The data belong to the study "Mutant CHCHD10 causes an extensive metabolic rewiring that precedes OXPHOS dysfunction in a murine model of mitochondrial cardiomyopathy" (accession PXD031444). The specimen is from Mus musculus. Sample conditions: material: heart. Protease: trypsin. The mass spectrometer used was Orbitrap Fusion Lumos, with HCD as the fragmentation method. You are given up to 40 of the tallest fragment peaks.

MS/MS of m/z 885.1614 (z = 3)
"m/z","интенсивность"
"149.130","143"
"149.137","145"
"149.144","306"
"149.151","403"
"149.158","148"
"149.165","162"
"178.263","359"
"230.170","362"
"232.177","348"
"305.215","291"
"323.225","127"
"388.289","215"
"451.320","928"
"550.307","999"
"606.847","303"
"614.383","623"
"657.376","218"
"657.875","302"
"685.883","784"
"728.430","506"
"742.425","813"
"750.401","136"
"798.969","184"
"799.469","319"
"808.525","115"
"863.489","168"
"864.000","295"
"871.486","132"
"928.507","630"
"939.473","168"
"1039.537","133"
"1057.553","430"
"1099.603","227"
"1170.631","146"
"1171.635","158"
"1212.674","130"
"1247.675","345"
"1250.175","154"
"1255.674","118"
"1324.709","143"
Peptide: (+304.21)-SK(+304.21)C(+57.02)DITGLIEGQEYK(+304.21) - confident, 99%
Modifications: a TMTpro tag on the N-terminus, a TMTpro tag on K2, carbamidomethylation on C3 and a TMTpro tag on K15
Elemental formula: C98[13C]21H196N22[15N]6O36S
Monoisotopic mass: 2652.4614 Da
Share of listed intensity explained: 62%
Bond coverage: 10 of 14
Source protein: Titin (Ttn, A2ASS6)
Residues: 17041-17055
Species: Mus musculus
Measured neutral mass: 2652.462 Da
Order not shown by the fragments: S1-D4, Q12-E13
Ion assignments:
y1 +K(+304.21)	451.32
y2 +Y	614.38
y4 +QE	871.49
y5 +G	928.51
y6 +E	1057.55
y7 +I	1170.63
b4	1099.60
b4++	550.31
b5++ +I	606.85
b6++ +T	657.38
b7++ +G	685.88
b8++ +L	742.43
b9++ +I	798.97
b10++ +E	863.49
y6-H2O	1039.54
cleaved tag	305.22
b6++ isotope	657.88
b9++ isotope	799.47
y7 isotope	1171.64